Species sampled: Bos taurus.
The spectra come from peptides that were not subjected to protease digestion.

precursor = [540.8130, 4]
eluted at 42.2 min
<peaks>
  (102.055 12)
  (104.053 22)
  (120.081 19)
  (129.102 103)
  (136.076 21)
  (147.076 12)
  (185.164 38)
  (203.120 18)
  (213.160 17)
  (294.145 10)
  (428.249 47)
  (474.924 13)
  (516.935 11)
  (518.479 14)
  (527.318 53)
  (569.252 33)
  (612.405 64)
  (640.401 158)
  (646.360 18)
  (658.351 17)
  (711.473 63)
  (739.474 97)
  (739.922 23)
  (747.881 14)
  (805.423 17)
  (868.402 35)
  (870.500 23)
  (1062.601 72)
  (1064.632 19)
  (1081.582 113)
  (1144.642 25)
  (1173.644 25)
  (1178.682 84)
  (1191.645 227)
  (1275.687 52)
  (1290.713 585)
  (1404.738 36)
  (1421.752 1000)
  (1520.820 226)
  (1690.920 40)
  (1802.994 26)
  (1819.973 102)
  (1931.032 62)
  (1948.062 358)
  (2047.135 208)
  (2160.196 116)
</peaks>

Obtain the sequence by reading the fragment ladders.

The precursor at m/z 540.8130 with charge 4+ has a neutral mass of 2159.223 Da.

Beginning at water plus a proton (19.018), read the y ions from the C-terminus:
y1 147.076: +128.058 = Q
y2 294.145: +147.069 = F
y ion 1062.601: +768.456 = a gap that this step does not resolve
y ion 1191.645: +129.044 = E
y ion 1290.713: +99.068 = V
y ion 1421.752: +131.039 = M
y ion 1520.820: +99.068 = V
y ion 1690.920: +170.100 = possibly A + V, or G + L/I
y ion 1819.973: +129.053 = E
y ion 1948.062: +128.089 = K
y ion 2047.135: +99.073 = V
Beyond the last y ion, up to the whole peptide (MH+): 113.10 = L/I

With a proton (1.007) as the starting point, the b ladder from the N-terminus reads:
b2 213.160: +212.153 = possibly L/I + V
b ion 527.318: +314.158 = possibly K + W
b ion 640.401: +113.083 = L/I
b ion 739.474: +99.073 = V

Across the two ladders, b 527.318 to the complement of y 1690.920: 57.00 = G

Together the steps give LVKEGLVMVE[768.456 Da]FQ, with each open stretch written as its mass. Mass does not tell L from I, so L stands for either.

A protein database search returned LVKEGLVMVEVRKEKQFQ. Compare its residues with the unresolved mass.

- VRKEKQ: calculated 768.461, observed 768.456
The peptide's calculated mass is 2159.214 Da.

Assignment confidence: almost certain
Fragment annotation:
* 102.055 = imm(E)
* 104.053 = imm(M)
* 120.081 = imm(F)
* 147.076 = y1
* 185.164 = a2
* 213.160 = b2
* 294.145 = y2
* 428.249 = internal KEGL
* 527.318 = b5
* 612.405 = a6
* 640.401 = b6
* 711.473 = a7
* 739.474 = b7
* 1062.601 = y8
* 1173.644 = y9-18
* 1191.645 = y9
* 1290.713 = y10
* 1404.738 = y11-17
* 1421.752 = y11
* 1520.820 = y12
* 1690.920 = y14
* 1819.973 = y15
* 1931.032 = y16-17
* 1948.062 = y16
* 2047.135 = y17